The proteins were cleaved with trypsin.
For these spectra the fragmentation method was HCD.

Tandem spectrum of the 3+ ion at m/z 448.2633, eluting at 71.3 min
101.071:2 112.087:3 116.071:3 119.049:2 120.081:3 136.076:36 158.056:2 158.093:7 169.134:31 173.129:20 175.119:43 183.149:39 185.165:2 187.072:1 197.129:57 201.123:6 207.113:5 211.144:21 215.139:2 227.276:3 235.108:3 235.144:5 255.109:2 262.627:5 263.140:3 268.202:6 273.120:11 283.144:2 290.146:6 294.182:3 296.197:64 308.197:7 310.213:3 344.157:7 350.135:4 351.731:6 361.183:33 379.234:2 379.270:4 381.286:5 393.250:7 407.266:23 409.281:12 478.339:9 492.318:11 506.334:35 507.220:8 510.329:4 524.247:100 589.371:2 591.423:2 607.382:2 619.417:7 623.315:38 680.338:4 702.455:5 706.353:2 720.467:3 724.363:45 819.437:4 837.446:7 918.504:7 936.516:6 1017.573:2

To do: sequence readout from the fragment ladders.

With a charge of 3+, the precursor at m/z 448.2633 amounts to 1341.768 Da as a neutral molecule.

We read the y series from the C-terminus, starting from water plus a proton (19.018):
y1 175.119: +156.101 = R
y2 290.146: +115.027 = D
y3 361.183: +71.037 = A
y4 524.247: +163.064 = Y
y5 623.315: +99.068 = V
y6 724.363: +101.048 = T
y7 837.446: +113.083 = L/I
y8 936.516: +99.070 = V
Taking the last y ion from MH+ leaves 406.26 = a gap (residues unknown)

b ladder from the N-terminus, baseline proton = 1.007:
b2 211.144: +210.137 = possibly L/I + P
b3 308.197: +97.053 = P
b4 407.266: +99.069 = V
b5 506.334: +99.068 = V
b6 619.417: +113.083 = L/I
b7 720.467: +101.050 = T

What the steps support is [210.137 Da]PVVLTVYADR; they leave the rest open. Each L may be isoleucine.

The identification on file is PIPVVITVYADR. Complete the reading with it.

PI weighs 210.137, for the gap of 210.137.
Peptide mass: 1341.766 Da (calculated).

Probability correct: 99%
Annotation: 524.247 y(4); 296.197 int. PVV; 197.129 int. PV; 724.363 y(6); 175.119 y(1); 183.149 a(2); 623.315 y(5); 136.076 imm Y; 506.334 b(5); 361.183 y(3); 169.134 int. PV-28; 407.266 b(4); 211.144 b(2); 173.129 int. TV-28; 409.281 int. IPVV; 273.120 y(2)-17; 478.339 a(5); 507.220 y(4)-17; 619.417 b(6); 837.446 y(7); 918.504 y(8)-18; 308.197 b(3); 158.093 y(1)-17; 344.157 y(3)-17; 936.516 y(8); 290.146 y(2); 201.123 int. TV; 702.455 b(7)-18; 262.627 y(4)^2+; 235.144 int. VY-28; 207.113 int. YA-28; 379.270 a(4); 350.135 int. YAD; 819.437 y(7)-18; 510.329 int. PVVIT; 235.108 int. YA; 310.213 int. IPV; 263.140 int. VY; 720.467 b(7); 112.087 imm R-17; 706.353 y(6)-18; 1017.573 y(9)-18; 215.139 int. IT; 591.423 a(6); 187.072 int. AD